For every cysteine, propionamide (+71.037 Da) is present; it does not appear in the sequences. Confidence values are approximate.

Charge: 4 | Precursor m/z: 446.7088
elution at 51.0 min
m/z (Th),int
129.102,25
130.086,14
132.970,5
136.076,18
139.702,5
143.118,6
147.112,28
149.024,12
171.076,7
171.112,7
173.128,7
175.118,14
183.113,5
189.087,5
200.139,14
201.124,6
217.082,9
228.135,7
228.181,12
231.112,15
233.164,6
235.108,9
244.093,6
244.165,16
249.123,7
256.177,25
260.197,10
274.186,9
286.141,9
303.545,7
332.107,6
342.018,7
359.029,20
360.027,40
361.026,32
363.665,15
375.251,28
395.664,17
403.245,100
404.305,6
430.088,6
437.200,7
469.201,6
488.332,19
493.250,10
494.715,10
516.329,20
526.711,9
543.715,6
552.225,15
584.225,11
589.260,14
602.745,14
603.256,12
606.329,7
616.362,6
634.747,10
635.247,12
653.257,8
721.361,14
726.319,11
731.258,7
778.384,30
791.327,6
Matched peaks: 129.102 is y1-H2O, 130.086 is y1-NH3, 147.112 is y1, 228.181 is a2, 244.165 is y2, 256.177 is b2, 332.107 is int(TDD), 363.665 is y6-CH4SO 2+, 375.251 is a3, 395.664 is y6 2+, 403.245 is b3, 437.200 is y7-CH4SO 2+, 469.201 is y7 2+, 488.332 is a4, 494.715 is y8-CH4SO 2+, 516.329 is b4, 526.711 is y8 2+, 552.225 is y9-CH4SO 2+, 584.225 is y9 2+, 589.260 is y5-CH4SO, 602.745 is y10-CH4SO 2+, 634.747 is y10 2+, 635.247 is y5-H2O, 653.257 is y5, 726.319 is y6-CH4SO
Best hit: RVFITDDFHDM(+15.99)M(+15.99)PK
Estimated probability: 0.99
Molecular formula: C78H118N20O24S2
Monoisotopic mass: 1782.8069 Da
Taxon: Bos taurus
Order not shown by the fragments: R1-V2, D10-M12

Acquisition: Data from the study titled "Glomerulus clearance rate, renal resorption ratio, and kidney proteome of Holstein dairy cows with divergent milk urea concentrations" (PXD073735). The sample was taken from Bos taurus. Sample details: strain: German Holstein; material: kidney cortex and medulla; medium: total mixed ration, 15% crude protein. Digested with trypsin. Recorded on Q Exactive HF.